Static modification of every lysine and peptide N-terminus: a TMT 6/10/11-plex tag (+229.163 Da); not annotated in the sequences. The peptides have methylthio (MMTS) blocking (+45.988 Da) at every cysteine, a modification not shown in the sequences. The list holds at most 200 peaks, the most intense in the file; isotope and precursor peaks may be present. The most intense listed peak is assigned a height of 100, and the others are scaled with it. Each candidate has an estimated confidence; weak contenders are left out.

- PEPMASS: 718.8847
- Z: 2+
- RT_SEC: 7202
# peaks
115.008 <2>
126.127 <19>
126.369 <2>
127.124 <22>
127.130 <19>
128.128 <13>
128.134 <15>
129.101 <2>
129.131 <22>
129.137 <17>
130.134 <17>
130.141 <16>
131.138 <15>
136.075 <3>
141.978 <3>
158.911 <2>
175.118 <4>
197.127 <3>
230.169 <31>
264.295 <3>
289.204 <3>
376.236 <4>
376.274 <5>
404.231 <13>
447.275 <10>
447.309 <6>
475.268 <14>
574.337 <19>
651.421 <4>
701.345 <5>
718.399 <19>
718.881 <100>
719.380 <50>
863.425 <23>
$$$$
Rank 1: SSAVPSPCGK
Conf.: 90%
Runners-up: none
Modified residues: only the fixed ones
Elemental formula: C55[13C]8H107N13[15N]2O18S2
Explained intensity: 89%
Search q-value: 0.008
Protein: Very long-chain specific acyl-CoA dehydrogenase, mitochondrial (Acadvl, P45953)
Organism: Rattus norvegicus
Ion assignments:
* 126.127 = tag reporter
* 127.124 = tag reporter
* 127.130 = tag reporter
* 128.128 = tag reporter
* 128.134 = tag reporter
* 129.131 = tag reporter
* 129.137 = tag reporter
* 130.134 = tag reporter
* 130.141 = tag reporter
* 131.138 = tag reporter
* 197.127 = internal-VP
* 230.169 = whole tag
* 289.204 = a1
* 376.236 = a2
* 376.274 = y1
* 404.231 = b2
* 447.275 = a3
* 475.268 = b3
* 574.337 = b4
* 718.881 = parent²⁺
* 719.380 = parent²⁺ M+1
* 863.425 = y6

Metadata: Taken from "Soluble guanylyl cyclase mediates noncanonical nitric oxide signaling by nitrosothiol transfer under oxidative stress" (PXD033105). The study covers Mus musculus and Rattus norvegicus. The proteins underwent trypsin digestion. What were the spectra measured on? Q Exactive HF.